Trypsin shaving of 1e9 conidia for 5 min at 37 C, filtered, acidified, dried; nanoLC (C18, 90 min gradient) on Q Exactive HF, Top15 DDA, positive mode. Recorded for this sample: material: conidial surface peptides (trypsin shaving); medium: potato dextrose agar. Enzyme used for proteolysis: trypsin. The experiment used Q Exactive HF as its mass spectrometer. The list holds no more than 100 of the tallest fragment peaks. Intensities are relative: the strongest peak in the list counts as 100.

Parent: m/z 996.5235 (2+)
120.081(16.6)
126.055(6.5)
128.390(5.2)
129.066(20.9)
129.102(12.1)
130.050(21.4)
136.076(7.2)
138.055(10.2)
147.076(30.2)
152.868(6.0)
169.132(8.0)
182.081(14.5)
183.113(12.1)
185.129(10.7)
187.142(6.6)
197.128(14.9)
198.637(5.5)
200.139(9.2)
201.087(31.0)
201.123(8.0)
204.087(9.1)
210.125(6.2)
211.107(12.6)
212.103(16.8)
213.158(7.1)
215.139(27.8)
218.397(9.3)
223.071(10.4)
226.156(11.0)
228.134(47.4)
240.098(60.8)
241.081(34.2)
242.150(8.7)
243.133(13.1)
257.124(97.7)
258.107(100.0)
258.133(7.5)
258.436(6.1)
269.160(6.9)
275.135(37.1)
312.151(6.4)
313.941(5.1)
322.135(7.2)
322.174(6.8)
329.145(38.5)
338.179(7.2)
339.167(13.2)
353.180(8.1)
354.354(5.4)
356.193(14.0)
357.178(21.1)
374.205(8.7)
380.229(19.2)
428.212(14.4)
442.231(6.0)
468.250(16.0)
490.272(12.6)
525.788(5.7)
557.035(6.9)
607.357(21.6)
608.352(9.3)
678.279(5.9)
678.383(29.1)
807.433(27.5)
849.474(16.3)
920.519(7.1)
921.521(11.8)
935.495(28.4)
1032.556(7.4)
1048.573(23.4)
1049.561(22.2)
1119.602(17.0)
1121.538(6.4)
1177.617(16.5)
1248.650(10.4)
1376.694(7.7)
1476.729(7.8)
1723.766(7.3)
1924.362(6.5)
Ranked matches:
1. ELPGPKQVAEQLAEQVQQ, 90%
Modifications: none | Molecular formula: C86H142N24O30 | Error: +0.0 ppm | Bonds covered: 8 of 17 | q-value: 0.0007 | Observed mass: 1991.032 Da | Specificity: one end was not made by the enzyme
Annotation:
y1+ 147.08
y2+ 275.14
y3+ 374.21
b2+ 243.13
b8+ 849.47
b9+ 920.52
b10+ 1049.56
b11+ 1177.62
y1-H2O+ 129.07
y1-NH3+ 130.05
y2-H2O+ 257.12
y2-NH3+ 258.11
y3-H2O+ 356.19
y3-NH3+ 357.18
b3-H2O+ 322.17
a2+ 215.14
internal-AEQ 329.15
internal-PGPK 380.23
internal-QVAE 428.21
internal-AEQL 442.23
internal-PGPKQV 607.36